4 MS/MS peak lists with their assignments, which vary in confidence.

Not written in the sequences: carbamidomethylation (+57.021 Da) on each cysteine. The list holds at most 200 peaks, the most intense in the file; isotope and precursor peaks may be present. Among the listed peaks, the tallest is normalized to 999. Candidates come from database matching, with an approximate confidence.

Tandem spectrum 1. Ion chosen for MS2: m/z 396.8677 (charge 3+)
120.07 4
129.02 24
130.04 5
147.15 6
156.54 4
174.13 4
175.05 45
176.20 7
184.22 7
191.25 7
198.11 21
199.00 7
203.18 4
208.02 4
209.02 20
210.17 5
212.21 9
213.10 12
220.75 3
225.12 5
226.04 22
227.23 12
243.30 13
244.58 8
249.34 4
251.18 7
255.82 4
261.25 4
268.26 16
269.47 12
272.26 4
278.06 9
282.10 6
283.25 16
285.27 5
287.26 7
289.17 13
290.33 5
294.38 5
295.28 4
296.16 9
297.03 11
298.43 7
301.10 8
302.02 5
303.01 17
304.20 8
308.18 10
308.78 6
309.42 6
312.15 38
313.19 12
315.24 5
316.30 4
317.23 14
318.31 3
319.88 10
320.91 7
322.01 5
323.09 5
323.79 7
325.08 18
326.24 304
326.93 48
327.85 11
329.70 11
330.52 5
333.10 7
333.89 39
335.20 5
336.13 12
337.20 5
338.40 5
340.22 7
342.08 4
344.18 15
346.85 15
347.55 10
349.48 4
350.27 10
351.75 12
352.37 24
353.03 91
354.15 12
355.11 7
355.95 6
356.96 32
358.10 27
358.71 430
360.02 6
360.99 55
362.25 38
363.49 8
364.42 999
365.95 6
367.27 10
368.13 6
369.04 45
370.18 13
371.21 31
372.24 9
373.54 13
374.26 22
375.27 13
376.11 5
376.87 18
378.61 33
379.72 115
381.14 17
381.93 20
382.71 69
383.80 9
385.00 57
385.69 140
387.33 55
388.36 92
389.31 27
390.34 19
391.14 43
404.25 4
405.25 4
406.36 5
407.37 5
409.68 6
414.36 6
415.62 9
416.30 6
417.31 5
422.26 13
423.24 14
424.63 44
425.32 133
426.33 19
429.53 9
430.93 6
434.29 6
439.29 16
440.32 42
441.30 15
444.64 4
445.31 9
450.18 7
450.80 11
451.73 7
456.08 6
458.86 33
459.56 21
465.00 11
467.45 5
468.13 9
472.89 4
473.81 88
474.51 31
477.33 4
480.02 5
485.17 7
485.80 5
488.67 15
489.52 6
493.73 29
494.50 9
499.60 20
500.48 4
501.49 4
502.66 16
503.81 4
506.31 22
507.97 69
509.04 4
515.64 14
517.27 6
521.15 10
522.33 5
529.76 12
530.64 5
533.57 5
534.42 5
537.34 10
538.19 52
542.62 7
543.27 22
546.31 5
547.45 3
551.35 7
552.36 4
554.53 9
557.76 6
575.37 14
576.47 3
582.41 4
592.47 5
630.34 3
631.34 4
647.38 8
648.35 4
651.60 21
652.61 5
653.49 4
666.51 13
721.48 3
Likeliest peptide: IEFFDIGGYK (prob. 50%)
Assignments: 326.24 y6++ or b5++, 362.25 a3, 473.81 y8++

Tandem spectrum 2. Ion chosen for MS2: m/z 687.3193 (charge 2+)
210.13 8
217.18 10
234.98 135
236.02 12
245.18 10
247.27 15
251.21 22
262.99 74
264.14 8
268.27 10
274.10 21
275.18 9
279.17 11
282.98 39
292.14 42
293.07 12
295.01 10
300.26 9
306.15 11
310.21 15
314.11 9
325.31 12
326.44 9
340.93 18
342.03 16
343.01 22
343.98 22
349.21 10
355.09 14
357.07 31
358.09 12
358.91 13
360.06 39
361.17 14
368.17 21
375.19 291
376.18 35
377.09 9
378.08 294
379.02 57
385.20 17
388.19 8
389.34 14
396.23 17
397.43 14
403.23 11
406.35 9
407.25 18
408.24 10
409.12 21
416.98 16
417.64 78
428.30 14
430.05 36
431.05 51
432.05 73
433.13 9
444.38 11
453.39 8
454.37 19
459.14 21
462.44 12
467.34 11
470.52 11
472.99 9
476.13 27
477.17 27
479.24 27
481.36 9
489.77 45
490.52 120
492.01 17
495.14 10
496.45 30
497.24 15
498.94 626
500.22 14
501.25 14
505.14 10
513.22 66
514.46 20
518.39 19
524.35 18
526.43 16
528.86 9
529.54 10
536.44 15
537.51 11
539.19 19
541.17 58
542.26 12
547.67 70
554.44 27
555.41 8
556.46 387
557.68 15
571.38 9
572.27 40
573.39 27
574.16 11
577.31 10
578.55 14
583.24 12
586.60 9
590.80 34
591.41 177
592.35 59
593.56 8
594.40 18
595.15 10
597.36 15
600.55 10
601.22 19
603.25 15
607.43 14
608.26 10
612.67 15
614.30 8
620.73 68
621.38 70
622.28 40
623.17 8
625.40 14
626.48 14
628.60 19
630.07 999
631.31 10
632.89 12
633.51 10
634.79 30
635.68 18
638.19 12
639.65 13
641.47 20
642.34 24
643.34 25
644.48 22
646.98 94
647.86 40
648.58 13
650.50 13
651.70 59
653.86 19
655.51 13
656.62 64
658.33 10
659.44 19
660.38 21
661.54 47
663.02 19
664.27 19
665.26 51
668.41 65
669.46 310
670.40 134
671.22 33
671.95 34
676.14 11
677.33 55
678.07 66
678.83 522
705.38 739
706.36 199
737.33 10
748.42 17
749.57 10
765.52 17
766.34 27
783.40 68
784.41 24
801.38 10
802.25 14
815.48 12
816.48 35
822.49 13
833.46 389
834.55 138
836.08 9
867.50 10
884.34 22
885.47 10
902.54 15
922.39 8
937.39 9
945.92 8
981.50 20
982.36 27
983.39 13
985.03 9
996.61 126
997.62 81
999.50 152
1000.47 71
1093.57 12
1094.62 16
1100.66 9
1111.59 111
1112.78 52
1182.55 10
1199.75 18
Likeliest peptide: DFDYKNTDTVR (prob. 99%)
Elemental formula: C59H88N16O22; Share of listed intensity explained: 60%; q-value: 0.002; Source protein: Probable helicase senataxin (Setx, A2AKX3); Position in protein: 1351-1361; Order not shown by the fragments: V10-R11
Assignments: 234.98 a2, 274.10 y2, 360.06 b3-H2O, 375.19 y3, 376.18 y3 iso1, 378.08 b3, 379.02 b3 iso1, 498.94 y8++, 513.22 a4, 541.17 b4, 542.26 b4 iso1, 556.46 y9++, 591.41 y5, 592.35 y5 iso1, 630.07 y10++, 669.46 b5, 670.40 b5 iso1, 705.38 y6, 706.36 y6 iso1, 766.34 b6-NH3, 783.40 b6, 784.41 b6 iso1, 816.48 y7-NH3, 833.46 y7, 834.55 y7 iso1, 884.34 b7, 885.47 b7 iso1, 982.36 b8-NH3, 983.39 b8-NH3 iso1, 996.61 y8, 997.62 y8 iso1, 999.50 b8, 1000.47 b8 iso1, 1111.59 y9, 1112.78 y9 iso1

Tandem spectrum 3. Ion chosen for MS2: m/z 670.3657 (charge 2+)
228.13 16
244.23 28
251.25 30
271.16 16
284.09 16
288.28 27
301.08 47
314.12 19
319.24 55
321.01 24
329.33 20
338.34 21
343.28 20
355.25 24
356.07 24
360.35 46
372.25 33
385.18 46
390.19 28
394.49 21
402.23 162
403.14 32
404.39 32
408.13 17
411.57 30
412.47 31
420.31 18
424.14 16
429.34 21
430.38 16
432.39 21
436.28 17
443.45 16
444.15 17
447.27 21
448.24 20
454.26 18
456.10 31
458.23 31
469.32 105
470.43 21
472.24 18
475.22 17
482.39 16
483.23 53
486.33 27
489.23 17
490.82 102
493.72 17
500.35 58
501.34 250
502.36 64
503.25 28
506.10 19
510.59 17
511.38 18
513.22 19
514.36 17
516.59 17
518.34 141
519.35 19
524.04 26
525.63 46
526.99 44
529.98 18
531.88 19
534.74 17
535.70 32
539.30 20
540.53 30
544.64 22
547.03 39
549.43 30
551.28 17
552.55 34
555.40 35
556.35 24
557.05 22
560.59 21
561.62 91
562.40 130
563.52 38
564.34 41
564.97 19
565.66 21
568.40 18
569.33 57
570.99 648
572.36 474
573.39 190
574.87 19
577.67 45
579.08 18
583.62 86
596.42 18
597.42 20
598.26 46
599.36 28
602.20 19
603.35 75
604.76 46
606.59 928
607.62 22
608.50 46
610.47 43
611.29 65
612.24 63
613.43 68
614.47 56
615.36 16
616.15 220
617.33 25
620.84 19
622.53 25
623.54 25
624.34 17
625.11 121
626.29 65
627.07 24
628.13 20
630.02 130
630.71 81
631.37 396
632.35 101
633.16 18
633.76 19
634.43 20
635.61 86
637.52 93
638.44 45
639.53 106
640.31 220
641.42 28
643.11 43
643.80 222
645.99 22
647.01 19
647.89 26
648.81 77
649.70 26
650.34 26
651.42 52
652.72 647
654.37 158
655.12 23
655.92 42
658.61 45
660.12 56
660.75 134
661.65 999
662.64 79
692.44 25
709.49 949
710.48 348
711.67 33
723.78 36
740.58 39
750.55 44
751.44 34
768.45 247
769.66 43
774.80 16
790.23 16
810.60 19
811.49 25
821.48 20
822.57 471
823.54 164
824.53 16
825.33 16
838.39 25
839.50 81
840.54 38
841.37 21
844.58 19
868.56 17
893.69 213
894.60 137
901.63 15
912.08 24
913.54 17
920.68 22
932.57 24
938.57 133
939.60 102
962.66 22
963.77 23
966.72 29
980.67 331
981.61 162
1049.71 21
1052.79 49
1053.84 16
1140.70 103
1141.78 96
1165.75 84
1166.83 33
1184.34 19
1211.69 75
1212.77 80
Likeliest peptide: KACSAIHAVNLR (prob. 99%)
Elemental formula: C56H98N20O16S; Share of listed intensity explained: 56%; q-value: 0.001; Source protein: Protein flightless-1 homolog (Flii, Q9JJ28); Position in protein: 558-569; Order not shown by the fragments: none
Assignments: 288.28 y2, 343.28 b3-NH3, 402.23 y3, 403.14 y3 iso1, 429.34 b4-H2O, 447.27 b4, 490.82 y9++, 500.35 b5-H2O, 501.34 y4, 502.36 y4 iso1, 518.34 b5, 519.35 b5 iso1, 555.40 y5-NH3, 570.99 y10++, 572.36 y5, 573.39 y5 iso1, 583.62 b11++, 606.59 y11++, 613.43 b6-H2O, 631.37 b6, 632.35 b6 iso1, 661.65 p-H2O++, 692.44 y6-NH3, 709.49 y6, 710.48 y6 iso1, 768.45 b7, 821.48 b8-H2O, 822.57 y7, 823.54 y7 iso1, 839.50 b8, 840.54 b8 iso1, 893.69 y8, 894.60 y8 iso1, 938.57 b9, 939.60 b9 iso1, 962.66 y9-H2O, 980.67 y9, 981.61 y9 iso1, 1140.70 y10, 1165.75 b11, 1166.83 b11 iso1, 1211.69 y11

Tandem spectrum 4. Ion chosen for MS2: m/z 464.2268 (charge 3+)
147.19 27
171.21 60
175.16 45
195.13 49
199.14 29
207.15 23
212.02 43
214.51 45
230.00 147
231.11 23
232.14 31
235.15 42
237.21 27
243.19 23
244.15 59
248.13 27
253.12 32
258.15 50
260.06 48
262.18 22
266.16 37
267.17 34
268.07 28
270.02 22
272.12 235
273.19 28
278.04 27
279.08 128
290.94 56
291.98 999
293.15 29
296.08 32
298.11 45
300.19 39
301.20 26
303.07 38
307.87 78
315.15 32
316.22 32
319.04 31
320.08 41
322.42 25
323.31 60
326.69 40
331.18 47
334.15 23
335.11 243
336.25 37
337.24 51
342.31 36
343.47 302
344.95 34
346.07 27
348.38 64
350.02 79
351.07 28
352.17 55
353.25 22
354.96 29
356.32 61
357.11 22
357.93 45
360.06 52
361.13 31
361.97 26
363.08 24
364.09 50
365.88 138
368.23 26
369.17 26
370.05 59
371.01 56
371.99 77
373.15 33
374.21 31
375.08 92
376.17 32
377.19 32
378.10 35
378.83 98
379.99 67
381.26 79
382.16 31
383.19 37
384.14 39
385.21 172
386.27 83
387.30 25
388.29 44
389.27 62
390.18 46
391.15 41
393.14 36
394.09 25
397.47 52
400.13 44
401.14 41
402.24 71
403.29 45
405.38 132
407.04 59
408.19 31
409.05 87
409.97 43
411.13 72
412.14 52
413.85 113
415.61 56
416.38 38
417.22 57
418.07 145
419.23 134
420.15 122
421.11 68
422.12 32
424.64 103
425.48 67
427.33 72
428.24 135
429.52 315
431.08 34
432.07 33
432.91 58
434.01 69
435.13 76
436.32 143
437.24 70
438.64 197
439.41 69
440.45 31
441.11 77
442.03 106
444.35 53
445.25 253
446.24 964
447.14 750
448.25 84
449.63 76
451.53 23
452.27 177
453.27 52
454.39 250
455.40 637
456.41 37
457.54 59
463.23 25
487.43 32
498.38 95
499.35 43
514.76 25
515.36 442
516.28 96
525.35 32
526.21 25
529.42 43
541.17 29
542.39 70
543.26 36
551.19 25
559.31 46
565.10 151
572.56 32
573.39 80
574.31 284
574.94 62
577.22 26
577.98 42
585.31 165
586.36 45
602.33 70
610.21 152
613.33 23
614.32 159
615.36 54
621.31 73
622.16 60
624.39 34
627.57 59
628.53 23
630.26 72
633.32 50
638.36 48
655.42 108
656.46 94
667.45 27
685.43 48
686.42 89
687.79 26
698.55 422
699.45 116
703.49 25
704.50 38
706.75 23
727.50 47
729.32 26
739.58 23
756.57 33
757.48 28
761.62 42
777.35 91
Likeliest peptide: GDAPECFVSPLAK (prob. 90%)
Elemental formula: C61H95N15O20S; Share of listed intensity explained: 12%; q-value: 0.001; Source protein: Monofunctional C1-tetrahydrofolate synthase, mitochondrial (Mthfd1l, Q3V3R1); Position in protein: 192-204; Order not shown by the fragments: G1-D2, P4-F7, P10-K13
Assignments: 428.24 y4, 429.52 b8-H2O++, 438.64 b8++, 515.36 y5, 516.28 y5 iso1, 574.31 y10++, 610.21 y11++, 614.32 y6, 615.36 y6 iso1, 777.35 b7

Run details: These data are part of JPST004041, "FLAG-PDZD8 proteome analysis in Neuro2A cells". Biological source: Mus musculus. Anti-FLAG immunopurification from whole cell extracts, SDS-PAGE with silver staining, shotgun LC-MS/MS on an LTQ Orbitrap. Digestion protease: trypsin. Recorded on LTQ Orbitrap. Fragment m/z values are accurate only to about 0.5.